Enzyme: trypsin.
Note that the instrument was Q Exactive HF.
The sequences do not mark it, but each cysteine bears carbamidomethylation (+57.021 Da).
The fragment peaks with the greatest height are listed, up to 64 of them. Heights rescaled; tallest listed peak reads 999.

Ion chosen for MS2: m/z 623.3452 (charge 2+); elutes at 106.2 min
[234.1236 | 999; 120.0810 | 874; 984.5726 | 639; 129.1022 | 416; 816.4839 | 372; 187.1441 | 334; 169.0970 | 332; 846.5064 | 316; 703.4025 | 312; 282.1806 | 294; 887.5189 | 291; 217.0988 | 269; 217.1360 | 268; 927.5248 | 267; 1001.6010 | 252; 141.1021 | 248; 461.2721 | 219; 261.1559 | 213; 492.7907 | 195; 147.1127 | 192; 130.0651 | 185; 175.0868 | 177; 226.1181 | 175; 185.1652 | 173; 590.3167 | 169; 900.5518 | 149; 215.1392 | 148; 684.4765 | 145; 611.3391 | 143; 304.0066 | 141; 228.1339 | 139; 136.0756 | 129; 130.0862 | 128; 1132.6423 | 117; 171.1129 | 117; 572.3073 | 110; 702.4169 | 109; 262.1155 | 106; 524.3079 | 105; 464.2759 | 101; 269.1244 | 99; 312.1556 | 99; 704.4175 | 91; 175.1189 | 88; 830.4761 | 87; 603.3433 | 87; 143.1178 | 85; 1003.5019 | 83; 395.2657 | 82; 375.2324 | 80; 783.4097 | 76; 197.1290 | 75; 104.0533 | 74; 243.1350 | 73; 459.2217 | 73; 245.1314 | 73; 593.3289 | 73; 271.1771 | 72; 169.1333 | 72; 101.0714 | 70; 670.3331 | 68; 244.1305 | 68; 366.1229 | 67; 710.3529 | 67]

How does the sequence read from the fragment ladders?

Precursor neutral mass is 1244.676 Da (m/z 623.3452, charge state 2+).

y ions, from the C-terminus, starting at water plus a proton (19.018):
y1 147.1127: +128.0949 = K
y2 261.1559: +114.0432 = N
y4 461.2721: +200.1162 = a gap that fits L/I + S, or T + V (order open)
y5 590.3167: +129.0446 = E
y6 703.4025: +113.0858 = L/I
y7 816.4839: +113.0814 = L/I
y8 887.5189: +71.0350 = A
y9 984.5726: +97.0537 = P
MH+ exceeds the last y ion by 261.11, corresponding to a gap that fits F + N (order open)

That gives [gap 261.11]PALLE[gap 200.1162]NK; these steps do not settle the rest. Each L may be isoleucine.

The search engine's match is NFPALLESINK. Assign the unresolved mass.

The gap of 261.11 is NF, calculated 261.111.
The gap of 200.1162 is SI, calculated 200.116.
The whole peptide comes to 1244.676 Da, against 1244.676 measured.

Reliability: 0.99
Assigned peaks:
120.0810: immonium F
129.1022: y1-H2O
130.0862: y1-NH3
141.1021: int(PA-CO)
147.1127: y1
169.0970: int(PA)
215.1392: int(LE-CO)
228.1339: int(IN)
234.1236: a2
243.1350: int(LE)
244.1305: y2-NH3
261.1559: y2
262.1155: b2
282.1806: int(PAL)
395.2657: int(PALL)
461.2721: y4
492.7907: y9^2
524.3079: int(PALLE)
572.3073: y5-H2O
590.3167: y5
611.3391: int(PALLES)
703.4025: y6
816.4839: y7
887.5189: y8
984.5726: y9